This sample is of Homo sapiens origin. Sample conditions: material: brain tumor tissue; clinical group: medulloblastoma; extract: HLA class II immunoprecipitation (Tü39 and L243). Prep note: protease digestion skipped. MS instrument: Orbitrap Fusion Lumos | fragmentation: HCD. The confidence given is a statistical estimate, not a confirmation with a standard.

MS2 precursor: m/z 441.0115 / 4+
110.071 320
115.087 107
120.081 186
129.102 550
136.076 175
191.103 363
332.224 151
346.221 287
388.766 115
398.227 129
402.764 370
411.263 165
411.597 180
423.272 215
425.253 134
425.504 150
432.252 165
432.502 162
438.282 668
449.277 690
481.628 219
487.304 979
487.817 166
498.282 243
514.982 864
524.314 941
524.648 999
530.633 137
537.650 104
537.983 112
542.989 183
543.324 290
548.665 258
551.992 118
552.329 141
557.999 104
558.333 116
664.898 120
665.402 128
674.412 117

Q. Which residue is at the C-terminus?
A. A (alanine).

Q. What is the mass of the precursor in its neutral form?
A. The m/z less the proton mass (1.00728), all multiplied by 4, is 1760.017 Da.

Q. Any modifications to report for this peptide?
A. No modification to report.

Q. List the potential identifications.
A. RPRAPIIAVTRNPQTA [99%]

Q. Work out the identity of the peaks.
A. 191.103 y2 | 346.221 b6++ | 402.764 b7++ | 411.263 b11+++ | 411.597 b11+++ 13C | 438.282 b8++ | 449.277 b12+++ | 481.628 b13+++ | 487.817 b9++ | 524.314 b14+++ | 524.648 b14+++ 13C | 557.999 b15+++ | 558.333 b15+++ 13C | 664.898 b12-NH3++ | 665.402 b12-NH3++ 13C | 674.412 b6-NH3

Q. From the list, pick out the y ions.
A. y2.